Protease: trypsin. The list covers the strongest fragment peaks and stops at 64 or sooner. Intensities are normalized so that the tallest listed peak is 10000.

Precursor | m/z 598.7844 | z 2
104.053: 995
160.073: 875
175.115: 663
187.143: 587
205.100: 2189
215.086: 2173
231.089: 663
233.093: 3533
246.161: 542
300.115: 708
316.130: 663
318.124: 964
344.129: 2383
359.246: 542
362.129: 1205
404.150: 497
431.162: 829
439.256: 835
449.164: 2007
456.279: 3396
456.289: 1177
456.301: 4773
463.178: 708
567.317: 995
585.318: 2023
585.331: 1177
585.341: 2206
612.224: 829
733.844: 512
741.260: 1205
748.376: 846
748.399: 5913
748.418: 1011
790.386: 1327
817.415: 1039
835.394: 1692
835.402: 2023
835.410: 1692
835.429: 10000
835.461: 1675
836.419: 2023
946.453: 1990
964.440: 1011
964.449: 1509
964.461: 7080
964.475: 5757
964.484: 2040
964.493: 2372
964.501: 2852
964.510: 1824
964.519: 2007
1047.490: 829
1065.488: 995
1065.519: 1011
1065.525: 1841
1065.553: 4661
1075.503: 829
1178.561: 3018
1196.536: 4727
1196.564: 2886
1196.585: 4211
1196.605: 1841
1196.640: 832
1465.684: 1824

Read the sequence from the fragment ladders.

The precursor sits at m/z 598.7844 with charge 2+, so the neutral mass is 1195.554 Da.

In the y series, reading runs from the C-terminus and begins at water plus a proton (19.018):
y1 175.115: +156.097 = R
y3 359.246: +184.131 = possibly A + L/I
y4 456.289: +97.043 = P
y5 585.331: +129.042 = E
y6 748.399: +163.068 = Y
y7 835.429: +87.030 = S
y8 964.475: +129.046 = E
y9 1065.519: +101.044 = T
The gap from the last y ion to the whole peptide (MH+) is 131.04, which corresponds to M

b series from the N-terminal end, starting value H+ (1.007):
b2 233.093: +232.086 = possibly M + T
b4 449.164: +216.071 = possibly D + T, or E + S
b5 612.224: +163.060 = Y
b6 741.260: +129.036 = E

What the steps support is MTESYEP[184.131 Da]R; they leave the rest open.

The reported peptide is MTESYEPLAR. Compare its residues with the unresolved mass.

184.131 = LA (calculated 184.121)
The whole peptide comes to 1195.554 Da, against 1195.554 measured.

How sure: 0.99
What each peak is: 835.429 -> y7; 748.399 -> y6; 964.475 -> y8; 233.093 -> b2; 344.129 -> b3-H2O; 205.100 -> a2; 215.086 -> b2-H2O; 449.164 -> b4; 946.453 -> y8-H2O; 741.260 -> b6; 456.289 -> y4; 585.331 -> y5; 817.415 -> y7-H2O; 1065.519 -> y9; 104.053 -> M immonium; 567.317 -> y5-H2O; 439.256 -> y4-NH3; 431.162 -> b4-H2O; 612.224 -> b5; 1047.490 -> y9-H2O; 175.115 -> y1; 359.246 -> y3